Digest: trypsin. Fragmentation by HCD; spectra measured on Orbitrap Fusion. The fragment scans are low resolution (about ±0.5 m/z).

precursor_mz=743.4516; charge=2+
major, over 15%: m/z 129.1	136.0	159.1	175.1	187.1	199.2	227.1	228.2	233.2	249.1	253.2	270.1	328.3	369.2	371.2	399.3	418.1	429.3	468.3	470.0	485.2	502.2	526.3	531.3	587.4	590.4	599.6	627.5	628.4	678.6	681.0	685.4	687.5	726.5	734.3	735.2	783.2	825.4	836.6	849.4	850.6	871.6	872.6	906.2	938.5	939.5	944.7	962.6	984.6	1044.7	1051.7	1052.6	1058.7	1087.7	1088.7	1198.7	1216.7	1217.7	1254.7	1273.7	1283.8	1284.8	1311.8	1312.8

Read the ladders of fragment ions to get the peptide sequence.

From precursor m/z 743.4516 and charge 2+, the neutral mass comes to 1484.889 Da.

y ladder, starting at 19.018 for water plus a proton, read from the C-terminus:
y1 175.1: +156.1 = R
y? 871.6: +696.5 = a gap of unknown composition
y? 984.6: +113.0 = L/I
y? 1087.7: +103.1 = C
y? 1216.7: +129.0 = E
Subtract the last y ion from the whole peptide (MH+): 269.2 = a gap that fits L/I + R (order open)

b ladder from the N-terminus, baseline proton = 1.007:
b2 270.1: +269.1 = a gap that fits L/I + R (order open)
b3 399.3: +129.2 = E
b4 502.2: +102.9 = C
b? 825.4: +323.2 = a gap that fits H + W (order open)
b? 938.5: +113.1 = L/I
b? 1051.7: +113.2 = L/I
b? 1198.7: +147.0 = F
b? 1311.8: +113.1 = L/I
Whole peptide (MH+, less water) minus the last b ion: 156.1 = R

From b 825.4, y 871.6 and the neutral mass: 210.1 = a gap that fits L/I + P (order open)

These singly charged ions give only part of the sequence: [gap 269.1]ECL[gap 210.1]LLFLR. Read L as L or I.

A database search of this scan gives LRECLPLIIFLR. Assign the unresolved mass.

LR accounts for the 269.1 gap (calc. 269.185).
PL accounts for the 210.1 gap (calc. 210.137).
Its calculated mass is 1484.890 Da, and the precursor gives 1484.889.

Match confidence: high, 99%
Annotated peaks:
175.1	y1 +R
871.6	y7
984.6	y8 +L
1087.7	y9 +C
1216.7	y10 +E
270.1	b2 +LR
399.3	b3 +E
502.2	b4 +C
825.4	b7 +LPL
938.5	b8 +I
470.0	b8(2+)
1051.7	b9 +I
526.3	b9(2+)
1198.7	b10 +F
1311.8	b11 +L
531.3	y4-NH3
253.2	b2-NH3
485.2	b4-NH3
371.2	a3
587.4	a5
1283.8	a11
734.3	precursor-H2O(2+)
872.6	y7 iso1
939.5	b8 iso1
1052.6	b9 iso1
1088.7	y9 iso1
1217.7	y10 iso1
1312.8	b11 iso1